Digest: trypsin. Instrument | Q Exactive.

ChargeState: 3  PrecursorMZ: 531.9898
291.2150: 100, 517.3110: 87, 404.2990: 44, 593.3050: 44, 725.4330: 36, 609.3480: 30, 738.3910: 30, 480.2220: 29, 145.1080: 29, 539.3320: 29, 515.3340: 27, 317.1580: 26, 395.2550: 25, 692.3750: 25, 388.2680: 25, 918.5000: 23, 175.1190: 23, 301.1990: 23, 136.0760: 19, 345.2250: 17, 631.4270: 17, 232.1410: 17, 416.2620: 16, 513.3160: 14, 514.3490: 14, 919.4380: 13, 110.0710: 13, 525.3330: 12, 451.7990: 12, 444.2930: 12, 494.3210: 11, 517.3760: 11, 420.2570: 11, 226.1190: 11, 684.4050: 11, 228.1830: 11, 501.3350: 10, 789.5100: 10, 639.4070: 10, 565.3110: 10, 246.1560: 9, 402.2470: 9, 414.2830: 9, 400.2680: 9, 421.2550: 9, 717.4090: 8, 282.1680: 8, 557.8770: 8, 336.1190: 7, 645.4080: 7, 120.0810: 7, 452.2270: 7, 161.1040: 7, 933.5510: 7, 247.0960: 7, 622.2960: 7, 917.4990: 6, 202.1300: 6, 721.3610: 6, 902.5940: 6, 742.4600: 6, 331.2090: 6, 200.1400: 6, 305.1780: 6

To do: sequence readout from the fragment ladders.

A precursor at m/z 531.9898 with charge 3+ means a neutral mass of 1592.948 Da.

Stepping through the y ions from the C-terminus, beginning from water plus a proton (19.018):
y1 291.2150: +272.1972 = K(+144.10)
y2 420.2570: +129.0420 = E
y3 517.3110: +97.0540 = P
y4 789.5100: +272.1990 = K(+144.10)
y5 902.5940: +113.0840 = L/I
Difference between MH+ and the last y ion: 691.36 = a gap, not read here

b-ion ladder, read starting at the N-terminus, from a single proton (1.007):
b1 202.1300: +201.1227 = G with the terminal +144.10
b2 317.1580: +115.0280 = D
b3 480.2220: +163.0640 = Y
b4 593.3050: +113.0830 = L/I
b5 692.3750: +99.0700 = V

[iTRAQ4plex]-GDYLVLK[iTRAQ4plex]PEK[iTRAQ4plex], calculated mass 1592.950 Da, is the peptide that was matched. The mass differences alone cannot distinguish L from I.

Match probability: 99%
What each peak is: y1 +K[iTRAQ4plex] = 291.2150, y2 +E = 420.2570, y3 +P = 517.3110, y4 +K[iTRAQ4plex] = 789.5100, y4++ = 395.2550, y5 +L = 902.5940, y5++ = 451.7990, y6++ +V = 501.3350, y7++ +L = 557.8770, y8++ +Y = 639.4070, b1 +[iTRAQ4plex]-G = 202.1300, b2 +D = 317.1580, b3 +Y = 480.2220, b4 +L = 593.3050, b5 +V = 692.3750, b7++ +LK[iTRAQ4plex] = 539.3320, y2-H2O = 402.2470, a3 = 452.2270, a4 = 565.3110, imm Y = 136.0760, tag ion = 145.1080